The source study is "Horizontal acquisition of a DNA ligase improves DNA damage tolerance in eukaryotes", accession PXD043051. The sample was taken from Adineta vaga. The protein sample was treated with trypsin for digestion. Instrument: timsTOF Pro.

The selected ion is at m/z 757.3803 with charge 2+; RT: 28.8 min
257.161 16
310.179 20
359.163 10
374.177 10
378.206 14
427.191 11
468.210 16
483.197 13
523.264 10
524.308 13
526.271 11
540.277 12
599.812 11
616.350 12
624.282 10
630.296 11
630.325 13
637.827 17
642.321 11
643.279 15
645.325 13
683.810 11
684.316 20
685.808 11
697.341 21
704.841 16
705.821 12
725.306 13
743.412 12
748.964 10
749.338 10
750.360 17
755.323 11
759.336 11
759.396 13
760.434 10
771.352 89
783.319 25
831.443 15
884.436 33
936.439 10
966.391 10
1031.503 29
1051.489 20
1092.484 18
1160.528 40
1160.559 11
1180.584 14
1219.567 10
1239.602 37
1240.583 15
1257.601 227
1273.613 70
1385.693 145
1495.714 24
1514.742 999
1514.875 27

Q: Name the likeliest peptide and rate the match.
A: GAKPEFISGYESTK
Estimated confidence: 0.99
Could also be: nothing close

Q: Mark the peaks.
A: 684.316 is y6, 771.352 is y7, 884.436 is y8, 1031.503 is y9, 1257.601 is y11, 1385.693 is y12, 257.161 is b3, 630.325 is b6, 743.412 is b7, 1240.583 is y11-17

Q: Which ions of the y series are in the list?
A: y6, y7, y8, y9, y11 and y12.